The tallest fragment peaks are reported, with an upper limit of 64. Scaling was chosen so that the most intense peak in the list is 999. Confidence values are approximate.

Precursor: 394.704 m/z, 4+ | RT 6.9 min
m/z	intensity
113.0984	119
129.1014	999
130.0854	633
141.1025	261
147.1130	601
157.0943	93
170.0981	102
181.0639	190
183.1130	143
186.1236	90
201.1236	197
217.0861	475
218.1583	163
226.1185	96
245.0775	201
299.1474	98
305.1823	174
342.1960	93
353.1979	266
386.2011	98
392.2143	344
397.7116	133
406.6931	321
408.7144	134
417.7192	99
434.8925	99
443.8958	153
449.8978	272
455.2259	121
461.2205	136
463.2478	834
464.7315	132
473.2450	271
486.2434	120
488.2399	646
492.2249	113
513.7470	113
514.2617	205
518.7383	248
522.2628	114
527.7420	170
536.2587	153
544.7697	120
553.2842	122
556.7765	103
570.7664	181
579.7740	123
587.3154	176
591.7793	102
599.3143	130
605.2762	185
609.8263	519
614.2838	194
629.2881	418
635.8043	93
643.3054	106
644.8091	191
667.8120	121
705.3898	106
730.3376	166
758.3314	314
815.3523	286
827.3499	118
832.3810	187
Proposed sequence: LDELRDEGK[+57.0215]ASSAK - 0.75 / another sequence or form - 0.25
Neutral mass: 1574.787 Da
What each peak is: y1 at 147.1130, y3 at 305.1823, y4 at 392.2143, y5 at 463.2478, y7 at 705.3898, y7²⁺ at 353.1979, y8²⁺ at 417.7192, y10²⁺ at 553.2842, y11²⁺ at 609.8263, y12³⁺ at 449.8978, y13³⁺ at 488.2399, y1-H2O at 129.1014, y1-NH3 at 130.0854, y8-H2O²⁺ at 408.7144, y10-NH3²⁺ at 544.7697, a2 at 201.1236, internal DELR at 514.2617

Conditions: The sample was taken from Homo sapiens. Experimental condition: material: amniotic fluid. Peptides were generated by digestion with trypsin. Which instrument? Orbitrap Exploris 480.